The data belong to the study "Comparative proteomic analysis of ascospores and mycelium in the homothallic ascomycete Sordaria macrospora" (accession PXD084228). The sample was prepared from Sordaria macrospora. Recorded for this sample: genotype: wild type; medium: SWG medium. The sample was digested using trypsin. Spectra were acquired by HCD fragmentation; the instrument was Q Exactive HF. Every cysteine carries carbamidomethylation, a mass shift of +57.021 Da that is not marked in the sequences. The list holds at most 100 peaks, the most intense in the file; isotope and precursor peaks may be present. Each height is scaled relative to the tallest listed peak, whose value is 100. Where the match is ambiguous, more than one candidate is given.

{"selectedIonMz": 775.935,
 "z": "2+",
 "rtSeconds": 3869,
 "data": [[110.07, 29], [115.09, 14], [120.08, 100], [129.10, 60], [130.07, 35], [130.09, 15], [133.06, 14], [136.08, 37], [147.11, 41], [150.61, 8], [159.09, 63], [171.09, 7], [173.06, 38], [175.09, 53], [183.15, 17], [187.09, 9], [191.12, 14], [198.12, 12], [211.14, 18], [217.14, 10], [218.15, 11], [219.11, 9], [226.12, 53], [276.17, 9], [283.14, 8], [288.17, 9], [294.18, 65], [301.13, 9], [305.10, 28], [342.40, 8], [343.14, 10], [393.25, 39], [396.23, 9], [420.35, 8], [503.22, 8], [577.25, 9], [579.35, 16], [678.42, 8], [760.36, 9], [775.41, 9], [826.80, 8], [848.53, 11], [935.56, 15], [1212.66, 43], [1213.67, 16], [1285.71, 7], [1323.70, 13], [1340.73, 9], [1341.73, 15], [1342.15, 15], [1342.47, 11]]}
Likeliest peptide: LPQGGYSGLVSVVFK
ID confidence: 99%
Modifications: none | Chemical formula: C73H115N17O20 | Calculated mass: 1549.8504 Da | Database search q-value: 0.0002 | Species: Sordaria macrospora | Observed mass: 1549.855 Da | Stretches of unproven order: L1-P2, G5-Y6, S11-V12
Fragment assignments:
  147.11 y1
  294.18 y2
  393.25 y3
  579.35 y5
  678.42 y6
  848.53 y8
  935.56 y9
  1212.66 y12
  1340.73 y13
  211.14 b2
  396.23 b4
  760.36 b8
  129.10 y1-H2O
  130.09 y1-NH3
  276.17 y2-H2O
  1323.70 y13-NH3
  183.15 a2
  198.12 int(PQ-CO)
  226.12 int(PQ)
  283.14 int(PQG)
  120.08 immonium F
  136.08 immonium Y
  1213.67 y12 13C
  1341.73 y13 13C